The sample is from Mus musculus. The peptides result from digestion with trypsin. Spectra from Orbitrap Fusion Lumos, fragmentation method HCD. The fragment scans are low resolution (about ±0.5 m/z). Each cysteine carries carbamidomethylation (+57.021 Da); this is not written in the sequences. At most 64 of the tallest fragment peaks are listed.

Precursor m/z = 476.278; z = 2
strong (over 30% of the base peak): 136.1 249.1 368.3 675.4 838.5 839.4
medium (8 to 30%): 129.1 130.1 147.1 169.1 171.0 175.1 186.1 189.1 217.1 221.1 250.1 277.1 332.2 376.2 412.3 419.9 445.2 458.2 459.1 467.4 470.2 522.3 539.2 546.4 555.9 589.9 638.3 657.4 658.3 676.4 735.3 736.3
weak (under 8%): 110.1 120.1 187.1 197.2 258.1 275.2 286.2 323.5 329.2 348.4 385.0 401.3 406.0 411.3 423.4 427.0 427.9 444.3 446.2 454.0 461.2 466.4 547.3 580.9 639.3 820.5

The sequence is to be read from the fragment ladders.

The uncharged mass of the precursor at m/z 476.278 (2+) is 950.541 Da.

Start at 19.018 (water plus a proton) and follow the y series from the C-terminus:
y1 147.1: +128.1 = K/Q
y2 275.2: +128.1 = K/Q
y3 332.2: +57.0 = G
y4 445.2: +113.0 = L/I
y5 546.4: +101.2 = T
y6 675.4: +129.0 = E
y7 838.5: +163.1 = Y
Step from the final y ion to the whole peptide (MH+): 113.0 = L/I

IYETLGKK is the matched peptide, and its calculated mass is 950.544 Da. Note that the steps do not separate L from I or K from Q.

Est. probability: 99%
Explained peaks: 129.1 y1-H2O, 136.1 imm Y, 147.1 y1, 249.1 a2, 275.2 y2, 277.1 b2, 332.2 y3, 419.9 y7++, 445.2 y4, 446.2 y4 M+1, 467.4 precursor-H2O++, 546.4 y5, 547.3 y5 M+1, 657.4 y6-H2O, 675.4 y6, 676.4 y6 M+1, 820.5 y7-H2O, 838.5 y7, 839.4 y7 M+1